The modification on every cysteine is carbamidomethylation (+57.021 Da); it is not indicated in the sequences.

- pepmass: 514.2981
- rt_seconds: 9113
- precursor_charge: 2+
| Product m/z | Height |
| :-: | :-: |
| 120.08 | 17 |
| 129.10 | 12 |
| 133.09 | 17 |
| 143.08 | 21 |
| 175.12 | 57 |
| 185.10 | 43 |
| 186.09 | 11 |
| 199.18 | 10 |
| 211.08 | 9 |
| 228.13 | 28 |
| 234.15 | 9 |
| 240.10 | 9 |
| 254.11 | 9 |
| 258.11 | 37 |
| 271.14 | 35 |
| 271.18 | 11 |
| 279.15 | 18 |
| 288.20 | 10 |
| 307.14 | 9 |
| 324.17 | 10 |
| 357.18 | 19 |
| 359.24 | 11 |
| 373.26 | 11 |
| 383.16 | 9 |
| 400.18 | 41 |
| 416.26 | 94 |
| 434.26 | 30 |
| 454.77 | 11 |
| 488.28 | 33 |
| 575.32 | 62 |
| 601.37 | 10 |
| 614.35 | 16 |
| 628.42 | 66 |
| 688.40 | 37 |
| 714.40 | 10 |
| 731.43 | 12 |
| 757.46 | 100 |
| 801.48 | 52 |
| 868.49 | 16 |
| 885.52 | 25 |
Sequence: [+43.0058]-VQEIVGALR [0.99]
Modifications: carbamylation on the N-terminus; Molecular formula: C44H78N14O14; Explained intensity: 58%; From protein: 7-methylguanosine phosphate-specific 5'-nucleotidase (NT5C3B, Q969T7); Protein positions: 21-29; Organism: Homo sapiens; Neutral mass: 1026.582 Da; Order not shown by the fragments: I4-V5
Interpreted peaks: 757.46 (y7) | 416.26 (y4) | 628.42 (y6) | 175.12 (y1) | 400.18 (b3) | 258.11 (int(QE)) | 271.14 (b2) | 434.26 (y8-18^2+) | 228.13 (int(VGA)) | 885.52 (y8) | 143.08 (b1) | 868.49 (y8-17) | 271.18 (y2-17) | 359.24 (y3) | 288.20 (y2) | 254.11 (b2-17) | 383.16 (b3-17) | 240.10 (int(QE-18))

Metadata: Sample species: Homo sapiens. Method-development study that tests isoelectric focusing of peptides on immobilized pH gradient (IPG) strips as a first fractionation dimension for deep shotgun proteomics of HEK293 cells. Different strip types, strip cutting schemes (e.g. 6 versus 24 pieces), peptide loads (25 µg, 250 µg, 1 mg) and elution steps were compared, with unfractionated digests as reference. Sample conditions: run type: fraction series; strain: HEK293; material: cells; dose: 250 µg peptide; fraction: 02. The enzyme used for digestion was trypsin. Ion dissociation was performed by HCD.